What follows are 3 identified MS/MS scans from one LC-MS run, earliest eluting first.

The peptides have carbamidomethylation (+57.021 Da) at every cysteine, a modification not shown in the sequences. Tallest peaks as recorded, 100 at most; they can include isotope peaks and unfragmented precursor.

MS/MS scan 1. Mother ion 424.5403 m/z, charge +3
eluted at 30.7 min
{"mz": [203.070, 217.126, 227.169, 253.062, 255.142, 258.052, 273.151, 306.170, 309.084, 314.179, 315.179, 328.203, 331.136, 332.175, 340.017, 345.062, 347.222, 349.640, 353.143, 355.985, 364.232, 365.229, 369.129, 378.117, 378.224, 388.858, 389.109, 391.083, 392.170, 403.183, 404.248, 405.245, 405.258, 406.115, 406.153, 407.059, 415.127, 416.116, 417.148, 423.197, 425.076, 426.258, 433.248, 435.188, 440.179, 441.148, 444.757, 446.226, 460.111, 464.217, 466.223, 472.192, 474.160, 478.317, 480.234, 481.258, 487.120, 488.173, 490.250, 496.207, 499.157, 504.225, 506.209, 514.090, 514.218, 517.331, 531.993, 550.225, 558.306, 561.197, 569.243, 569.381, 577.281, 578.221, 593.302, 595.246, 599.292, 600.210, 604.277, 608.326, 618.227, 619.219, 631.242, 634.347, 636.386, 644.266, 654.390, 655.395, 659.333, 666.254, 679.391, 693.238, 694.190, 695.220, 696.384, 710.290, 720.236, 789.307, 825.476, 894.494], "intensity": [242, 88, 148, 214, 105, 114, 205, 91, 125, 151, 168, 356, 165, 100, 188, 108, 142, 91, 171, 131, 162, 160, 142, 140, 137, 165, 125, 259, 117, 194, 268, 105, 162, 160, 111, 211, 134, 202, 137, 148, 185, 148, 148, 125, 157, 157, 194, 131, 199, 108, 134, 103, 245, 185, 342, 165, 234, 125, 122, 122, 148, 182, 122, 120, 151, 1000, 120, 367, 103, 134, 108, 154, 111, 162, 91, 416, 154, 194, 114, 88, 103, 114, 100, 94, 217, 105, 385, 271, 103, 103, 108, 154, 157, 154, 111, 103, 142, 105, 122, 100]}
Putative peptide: CDDNLHLLGSK (prob. 85%)
Theoretical neutral mass: 1270.5976 Da; Bond coverage: 3 of 10; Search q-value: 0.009; Order taken from the database: C1-L5, L8-K11
Ion assignments: 258.052 b(2)-H2O; 273.151 y(3)-H2O; 404.248 y(4); 487.120 b(4)-H2O; 517.331 y(5); 600.210 b(5)-H2O; 618.227 b(5); 636.386 y(6)-H2O; 654.390 y(6); 655.395 y(6) iso1

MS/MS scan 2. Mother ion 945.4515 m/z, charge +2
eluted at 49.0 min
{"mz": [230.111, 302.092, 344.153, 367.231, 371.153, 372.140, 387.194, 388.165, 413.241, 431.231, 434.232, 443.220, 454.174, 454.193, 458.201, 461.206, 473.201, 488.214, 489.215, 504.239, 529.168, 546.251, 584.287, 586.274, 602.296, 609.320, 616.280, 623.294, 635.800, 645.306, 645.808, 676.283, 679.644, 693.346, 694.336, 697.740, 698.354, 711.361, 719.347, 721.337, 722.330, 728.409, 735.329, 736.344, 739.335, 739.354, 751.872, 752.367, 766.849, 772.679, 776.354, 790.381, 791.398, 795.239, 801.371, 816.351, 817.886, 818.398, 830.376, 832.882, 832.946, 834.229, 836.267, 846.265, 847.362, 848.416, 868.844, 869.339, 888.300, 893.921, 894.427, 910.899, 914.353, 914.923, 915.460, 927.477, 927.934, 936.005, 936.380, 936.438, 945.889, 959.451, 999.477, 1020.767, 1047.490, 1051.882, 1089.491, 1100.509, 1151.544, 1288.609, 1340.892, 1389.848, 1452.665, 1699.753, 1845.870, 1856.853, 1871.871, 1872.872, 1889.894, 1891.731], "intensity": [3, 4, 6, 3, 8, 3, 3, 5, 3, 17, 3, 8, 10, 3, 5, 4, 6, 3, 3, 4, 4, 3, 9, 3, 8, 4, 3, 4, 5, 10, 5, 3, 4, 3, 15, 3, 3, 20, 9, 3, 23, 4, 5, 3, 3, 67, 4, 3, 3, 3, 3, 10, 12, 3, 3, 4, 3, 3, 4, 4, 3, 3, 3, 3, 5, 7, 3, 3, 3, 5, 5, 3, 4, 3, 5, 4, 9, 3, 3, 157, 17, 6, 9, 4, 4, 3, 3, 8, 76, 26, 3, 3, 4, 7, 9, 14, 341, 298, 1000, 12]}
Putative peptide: QQMTLHPYTPFDQQR (prob. 90%)
Theoretical neutral mass: 1888.8890 Da; Bond coverage: 7 of 14; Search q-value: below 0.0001; Order taken from the database: Q1-M3, P7-Y8, P10-D12, Q13-R15
Ion assignments: 388.165 b(3); 431.231 y(3); 488.214 internal-PFDQ; 489.215 b(4); 584.287 b(5)-H2O; 602.296 b(5); 635.800 y(10)-H2O++; 711.361 a(6); 721.337 b(6)-H2O; 722.330 b(6)-NH3; 739.354 b(6); 751.872 y(12)++; 752.367 y(12)++ iso1; 790.381 y(6); 818.398 b(7)-H2O; 936.438 precursor-H2O++; 999.477 b(8); 1100.509 b(9); 1151.544 y(9); 1288.609 y(10); 1889.894 precursor

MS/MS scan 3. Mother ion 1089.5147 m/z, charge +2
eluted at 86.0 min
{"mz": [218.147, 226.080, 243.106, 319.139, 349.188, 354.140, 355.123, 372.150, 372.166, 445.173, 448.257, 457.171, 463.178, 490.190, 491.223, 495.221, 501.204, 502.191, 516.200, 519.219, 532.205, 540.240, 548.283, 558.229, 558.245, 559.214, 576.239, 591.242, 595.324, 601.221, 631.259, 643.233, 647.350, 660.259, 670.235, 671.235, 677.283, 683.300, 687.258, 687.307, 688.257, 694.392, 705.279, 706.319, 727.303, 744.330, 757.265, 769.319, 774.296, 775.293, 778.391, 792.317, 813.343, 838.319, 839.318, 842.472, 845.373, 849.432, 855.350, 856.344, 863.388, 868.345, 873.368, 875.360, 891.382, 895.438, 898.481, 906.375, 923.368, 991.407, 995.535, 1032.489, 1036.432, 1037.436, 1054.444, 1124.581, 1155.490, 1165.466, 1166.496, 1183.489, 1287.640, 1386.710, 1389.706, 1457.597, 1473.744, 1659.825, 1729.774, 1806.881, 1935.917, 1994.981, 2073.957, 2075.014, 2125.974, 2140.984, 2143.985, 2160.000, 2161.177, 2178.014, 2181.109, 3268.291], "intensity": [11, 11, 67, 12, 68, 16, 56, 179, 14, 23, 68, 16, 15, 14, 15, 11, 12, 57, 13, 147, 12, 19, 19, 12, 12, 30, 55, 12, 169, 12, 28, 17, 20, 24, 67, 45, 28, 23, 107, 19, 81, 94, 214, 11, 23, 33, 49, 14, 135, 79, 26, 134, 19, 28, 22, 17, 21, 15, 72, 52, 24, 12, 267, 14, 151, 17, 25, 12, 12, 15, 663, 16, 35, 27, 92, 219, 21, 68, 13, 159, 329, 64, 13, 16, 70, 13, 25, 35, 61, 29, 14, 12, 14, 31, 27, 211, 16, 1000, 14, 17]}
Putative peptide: NQEFGESVYEPGFVFVMAK (prob. 99%)
Theoretical neutral mass: 2177.0139 Da; Bond coverage: 16 of 18; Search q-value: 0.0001; Order taken from the database: G12-F13, A18-K19
Ion assignments: 218.147 y(2); 226.080 b(2)-NH3; 243.106 b(2); 349.188 y(3); 354.140 b(3)-H2O; 355.123 b(3)-NH3; 372.150 b(3); 448.257 y(4); 463.178 internal-EFGE; 491.223 a(4); 501.204 b(4)-H2O; 502.191 b(4)-NH3; 519.219 b(4); 548.283 internal-PGFVF; 558.229 b(5)-H2O; 559.214 b(5)-NH3; 576.239 b(5); 595.324 y(5); 647.350 internal-PGFVFV; 677.283 a(6); 694.392 y(6); 705.279 b(6); 774.296 b(7)-H2O; 775.293 b(7)-H2O iso1; 792.317 b(7); 863.388 a(8); 873.368 b(8)-H2O; 891.382 b(8); 895.438 y(16)-NH3++; 898.481 y(8); 995.535 y(9); 1032.489 y(18)++; 1036.432 b(9)-H2O; 1037.436 b(9)-H2O iso1; 1054.444 b(9); 1124.581 y(10); 1155.490 a(10); 1165.466 b(10)-H2O; 1183.489 b(10); 1287.640 y(11); 1386.710 y(12); 1473.744 y(13); 1806.881 y(16); 1935.917 y(17); 2178.014 precursor

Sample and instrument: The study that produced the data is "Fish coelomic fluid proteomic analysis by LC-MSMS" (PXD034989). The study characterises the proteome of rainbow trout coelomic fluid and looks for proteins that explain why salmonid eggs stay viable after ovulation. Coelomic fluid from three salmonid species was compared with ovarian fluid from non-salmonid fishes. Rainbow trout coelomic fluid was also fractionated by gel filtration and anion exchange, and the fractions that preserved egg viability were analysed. Proteolytic enzyme: trypsin. For these measurements the instrument was timsTOF Pro.